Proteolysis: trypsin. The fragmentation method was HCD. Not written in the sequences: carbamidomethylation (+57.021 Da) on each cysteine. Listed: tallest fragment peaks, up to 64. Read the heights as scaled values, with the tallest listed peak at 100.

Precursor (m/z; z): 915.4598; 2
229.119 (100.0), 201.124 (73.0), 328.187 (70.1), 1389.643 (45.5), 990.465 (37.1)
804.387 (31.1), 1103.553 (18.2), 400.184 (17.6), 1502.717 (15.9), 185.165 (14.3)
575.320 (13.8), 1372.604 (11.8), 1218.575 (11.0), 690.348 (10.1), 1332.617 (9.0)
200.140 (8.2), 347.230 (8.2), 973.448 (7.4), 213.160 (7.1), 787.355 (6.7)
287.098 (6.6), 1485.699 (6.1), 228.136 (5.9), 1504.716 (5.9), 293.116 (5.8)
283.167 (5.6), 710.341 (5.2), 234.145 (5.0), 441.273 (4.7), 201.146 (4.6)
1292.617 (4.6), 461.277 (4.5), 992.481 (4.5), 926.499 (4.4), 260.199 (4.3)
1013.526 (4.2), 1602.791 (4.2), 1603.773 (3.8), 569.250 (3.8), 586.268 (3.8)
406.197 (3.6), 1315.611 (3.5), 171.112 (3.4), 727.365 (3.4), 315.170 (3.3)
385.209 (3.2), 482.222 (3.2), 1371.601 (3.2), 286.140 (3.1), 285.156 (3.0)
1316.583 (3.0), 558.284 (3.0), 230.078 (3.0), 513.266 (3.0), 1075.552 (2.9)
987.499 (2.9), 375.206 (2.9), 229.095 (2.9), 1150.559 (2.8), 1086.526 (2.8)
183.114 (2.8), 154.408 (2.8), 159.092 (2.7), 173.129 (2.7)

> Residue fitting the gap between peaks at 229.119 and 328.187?
The gap equals 99.068 and corresponds to valine (V), which has a residue mass of 99.068.

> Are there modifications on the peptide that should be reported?
The answer is no.

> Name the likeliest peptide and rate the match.
DIVIGNDLWNDNNSIK
Assignment confidence: 99%

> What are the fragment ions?
229.119 b(2)
201.124 a(2)
328.187 b(3)
1389.643 y(12)
990.465 y(8)
804.387 y(7)
1103.553 y(9)
400.184 internal-IGND
1502.717 y(13)
185.165 internal-IV-CO
575.320 y(5)
1372.604 y(12)-NH3
1218.575 y(10)
690.348 y(6)
1332.617 y(11)
347.230 y(3)
973.448 y(8)-NH3
213.160 internal-IV
787.355 y(7)-NH3
287.098 internal-GND
1485.699 y(13)-NH3
710.341 b(7)-NH3
441.273 b(4)
461.277 y(4)
260.199 y(2)
1315.611 y(11)-NH3
171.112 internal-IG
727.365 b(7)
285.156 internal-IGN
558.284 y(5)-NH3
230.078 internal-ND
229.095 internal-NN
1086.526 y(9)-NH3
159.092 immonium W

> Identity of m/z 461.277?
m/z 461.277 = y(4); the last 4 residues (NSIK), charge 1+.